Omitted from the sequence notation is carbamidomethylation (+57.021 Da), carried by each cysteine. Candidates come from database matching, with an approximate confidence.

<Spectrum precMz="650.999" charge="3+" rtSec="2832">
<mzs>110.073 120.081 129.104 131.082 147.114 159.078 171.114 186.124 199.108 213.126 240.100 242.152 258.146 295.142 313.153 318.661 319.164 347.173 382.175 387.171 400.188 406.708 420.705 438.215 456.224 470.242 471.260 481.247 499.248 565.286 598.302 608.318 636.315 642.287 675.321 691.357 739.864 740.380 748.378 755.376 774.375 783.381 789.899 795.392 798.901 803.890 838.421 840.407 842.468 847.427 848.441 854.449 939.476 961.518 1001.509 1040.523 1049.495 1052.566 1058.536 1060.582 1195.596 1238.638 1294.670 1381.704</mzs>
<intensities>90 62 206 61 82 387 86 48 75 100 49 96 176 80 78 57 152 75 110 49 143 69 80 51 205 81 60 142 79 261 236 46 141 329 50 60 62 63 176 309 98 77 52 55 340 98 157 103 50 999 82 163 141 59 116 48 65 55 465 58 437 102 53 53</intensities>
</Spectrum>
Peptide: TGVPTNSVHGFVIGEHGDK - 99%
Chemical formula: C85H131N25O28
Backbone bonds with an ion: 14 of 18
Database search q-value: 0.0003
Order taken from the database: T1-G2, T5-N6, G14-E15, G17-D18
Peak annotations: 110.073 immonium H, 120.081 immonium F, 129.104 y1-H2O, 131.082 a2, 147.114 y1, 159.078 b2, 171.114 internal IG, 199.108 internal PT, 258.146 b3, 295.142 internal PTN-H2O, 313.153 internal PTN, 319.164 y3, 400.188 internal PTNS, 438.215 y4-H2O, 456.224 y4, 565.286 y16 3+, 598.302 y11 2+, 636.315 internal PTNSVH, 642.287 y6, 691.357 y13 2+, 755.376 y7, 789.899 y15-H2O 2+, 798.901 y15 2+, 838.421 y16-H2O 2+, 847.427 y16 2+, 854.449 y8, 1001.509 y9, 1040.523 y10-H2O, 1058.536 y10, 1195.596 y11, 1294.670 y12, 1381.704 y13

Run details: Peptides were generated by digestion with trypsin. Instrument used: Orbitrap Fusion Lumos. Fragmentation used: HCD.